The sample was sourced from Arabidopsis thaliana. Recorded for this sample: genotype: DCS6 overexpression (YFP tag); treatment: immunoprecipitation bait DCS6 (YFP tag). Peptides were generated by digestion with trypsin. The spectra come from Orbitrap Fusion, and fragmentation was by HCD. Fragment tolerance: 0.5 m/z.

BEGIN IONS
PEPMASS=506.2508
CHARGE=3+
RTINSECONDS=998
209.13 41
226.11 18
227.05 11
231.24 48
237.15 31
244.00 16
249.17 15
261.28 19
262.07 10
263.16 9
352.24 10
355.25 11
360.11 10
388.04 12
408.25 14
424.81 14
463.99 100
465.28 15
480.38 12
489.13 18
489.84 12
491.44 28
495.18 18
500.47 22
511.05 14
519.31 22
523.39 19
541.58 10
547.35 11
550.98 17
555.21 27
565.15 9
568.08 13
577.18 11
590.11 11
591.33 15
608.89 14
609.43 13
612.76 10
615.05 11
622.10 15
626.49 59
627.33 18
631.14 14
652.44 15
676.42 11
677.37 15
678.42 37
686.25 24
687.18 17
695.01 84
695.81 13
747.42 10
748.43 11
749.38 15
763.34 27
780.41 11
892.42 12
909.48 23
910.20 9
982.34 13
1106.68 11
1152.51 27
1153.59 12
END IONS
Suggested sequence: KHVDKEQEDFNK 99%
Modifications: none
Elemental formula: C65H101N19O23
Matched intensity: 41%
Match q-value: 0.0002
From protein: SH3 domain-containing protein 3 (SH3P3, Q8L7W0)
Location: 120-131
Species: Arabidopsis thaliana
Neutral mass: 1515.731 Da
Interpreted peaks: y(11)+++ 463.99, y(11)++ 695.01, y(10)++ 626.49, b(9)++ 555.21, y(9) 1152.51, y(7) 909.48, p-H2O+++ 500.47, y(8)++ 519.31, y(4) 523.39, y(2) 261.28, y(5) 652.44, b(2)-NH3 249.17, b(5)-NH3 591.33, y(3) 408.25, y(9) 13C 1153.59, b(4) 480.38, y(6) 780.41, y(9)++ 577.18